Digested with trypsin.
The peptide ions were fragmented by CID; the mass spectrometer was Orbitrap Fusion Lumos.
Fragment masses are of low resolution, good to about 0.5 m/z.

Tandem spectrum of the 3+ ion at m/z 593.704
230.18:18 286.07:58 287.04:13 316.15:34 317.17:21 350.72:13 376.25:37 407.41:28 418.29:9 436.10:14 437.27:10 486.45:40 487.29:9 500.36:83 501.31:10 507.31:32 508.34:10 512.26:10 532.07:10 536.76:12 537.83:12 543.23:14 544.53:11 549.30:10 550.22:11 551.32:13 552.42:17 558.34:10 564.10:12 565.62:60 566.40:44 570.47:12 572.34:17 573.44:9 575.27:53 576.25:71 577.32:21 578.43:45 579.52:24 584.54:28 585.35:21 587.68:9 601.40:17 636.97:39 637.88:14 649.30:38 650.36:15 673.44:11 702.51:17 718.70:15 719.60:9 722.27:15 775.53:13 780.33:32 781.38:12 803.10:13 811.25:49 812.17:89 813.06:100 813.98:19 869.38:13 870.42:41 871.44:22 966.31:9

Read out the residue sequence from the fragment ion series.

The neutral mass is 1778.090 Da for the 3+ precursor at m/z 593.704.

Here is the y series, read from the C-terminus and starting from water plus a proton (19.018):
y1 376.25: +357.23 = K(+229.16)
y2 507.31: +131.06 = M
y3 578.43: +71.12 = A
y4 649.30: +70.87 = A
y5 780.33: +131.03 = M
y6 966.31: +185.98 = W
MH+ - last y ion: 812.79 = a gap, left open

Result: [812.79 Da]WMAAMK[TMT6plex], incomplete where a mass is shown.

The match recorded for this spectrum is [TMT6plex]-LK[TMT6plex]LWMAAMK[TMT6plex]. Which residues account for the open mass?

- [TMT6plex]-LK[TMT6plex]L: calculated 812.589, observed 812.79
Its calculated mass is 1778.092 Da, and the precursor gives 1778.090.

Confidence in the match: very strong, 99%
Matched peaks:
500.36,b4++
565.62,b5++
578.43,y3
636.97,b7++
649.30,y4
376.25,y1
507.31,y2
780.33,y5
407.41,b3++
601.40,b6++
702.51,b8++
650.36,y4 isotope
350.72,b2++
781.38,y5 isotope
508.34,y2 isotope
966.31,y6